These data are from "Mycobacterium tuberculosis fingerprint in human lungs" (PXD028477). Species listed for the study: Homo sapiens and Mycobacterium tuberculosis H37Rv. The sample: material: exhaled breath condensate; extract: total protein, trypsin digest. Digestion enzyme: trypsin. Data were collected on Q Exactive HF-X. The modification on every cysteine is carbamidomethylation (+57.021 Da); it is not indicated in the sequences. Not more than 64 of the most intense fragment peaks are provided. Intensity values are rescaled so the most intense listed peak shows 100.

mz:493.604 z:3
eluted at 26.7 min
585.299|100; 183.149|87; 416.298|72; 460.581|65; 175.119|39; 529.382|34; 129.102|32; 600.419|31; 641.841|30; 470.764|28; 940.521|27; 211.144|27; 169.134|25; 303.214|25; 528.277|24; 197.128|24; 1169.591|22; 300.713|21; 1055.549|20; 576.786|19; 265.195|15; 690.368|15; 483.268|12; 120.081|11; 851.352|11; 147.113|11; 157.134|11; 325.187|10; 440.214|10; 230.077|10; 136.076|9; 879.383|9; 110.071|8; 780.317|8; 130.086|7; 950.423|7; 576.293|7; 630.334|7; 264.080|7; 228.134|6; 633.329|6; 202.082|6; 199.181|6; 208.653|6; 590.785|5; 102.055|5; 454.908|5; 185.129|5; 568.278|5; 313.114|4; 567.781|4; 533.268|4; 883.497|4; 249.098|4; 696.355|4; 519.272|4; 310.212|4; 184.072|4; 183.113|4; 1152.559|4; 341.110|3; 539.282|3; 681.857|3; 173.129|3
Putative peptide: VPINDGN(-17.03)GEAILKR, probability 70%
Observed mass: 1477.790 Da
Fragment ions:
102.055 → immonium E
157.134 → int(AI-CO)
169.134 → a2
175.119 → y1
183.149 → int(PI-CO)
185.129 → int(AI)
197.128 → b2
202.082 → int(ND-CO)
208.653 → y3(2+)
211.144 → int(PI)
228.134 → int(IN)
230.077 → int(ND)
265.195 → y4(2+)
300.713 → y5(2+)
303.214 → y2
310.212 → b3
325.187 → int(PIN)
341.110 → int(GN(-17.03)GE)
416.298 → y3
440.214 → int(PIND)
460.581 → y13(3+)
470.764 → y9(2+)
519.272 → y10-H2O(2+)
528.277 → y10(2+)
529.382 → y4
539.282 → b5
576.293 → y11-H2O(2+)
576.786 → y11-NH3(2+)
585.299 → y11(2+)
600.419 → y5
633.329 → y12-NH3(2+)
641.841 → y12(2+)
681.857 → y13-NH3(2+)
690.368 → y13(2+)
879.383 → b9
883.497 → y8
940.521 → y9
950.423 → b10
1055.549 → y10
1152.559 → y11-NH3
1169.591 → y11